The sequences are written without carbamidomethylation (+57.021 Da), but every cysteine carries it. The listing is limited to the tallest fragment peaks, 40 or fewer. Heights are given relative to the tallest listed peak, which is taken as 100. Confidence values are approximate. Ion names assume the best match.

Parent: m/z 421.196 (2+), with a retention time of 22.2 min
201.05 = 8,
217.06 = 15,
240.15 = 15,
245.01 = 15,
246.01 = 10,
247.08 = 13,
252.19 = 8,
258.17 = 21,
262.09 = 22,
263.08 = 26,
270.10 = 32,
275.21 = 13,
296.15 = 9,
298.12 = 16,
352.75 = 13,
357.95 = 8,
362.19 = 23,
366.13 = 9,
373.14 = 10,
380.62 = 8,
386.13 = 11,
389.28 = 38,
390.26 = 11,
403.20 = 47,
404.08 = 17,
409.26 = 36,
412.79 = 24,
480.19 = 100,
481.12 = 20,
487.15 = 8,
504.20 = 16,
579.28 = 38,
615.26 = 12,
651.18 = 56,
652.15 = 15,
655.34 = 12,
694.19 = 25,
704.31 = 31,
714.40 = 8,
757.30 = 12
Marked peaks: 480.19: y4 | 579.28: y5 | 409.26: y3 | 263.08: b2 | 694.19: y6 | 362.19: b3 | 262.09: y2 | 481.12: y4 M+1 | 245.01: b2-H2O
Peptide: M[Oxidation]DVAFSR (98%)
Molecular formula: C35H56N10O12S | Bonds covered: 5 of 6 | From protein: Sulfite reductase [NADPH] flavoprotein alpha-component (cysJ, O32214) | Residues: 520-526 | Protein's organism: Bacillus subtilis

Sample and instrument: The sample comes from Bacillus subtilis subsp. subtilis NCIB 3610 = ATCC 6051 = DSM 10. Sample details: strain: NCIB 3610; material: pellicle biofilm cells; time: 32 h. Peptides were produced with trypsin as the protease. How were the ions fragmented? By HCD. The fragment scans are low resolution (about ±0.5 m/z).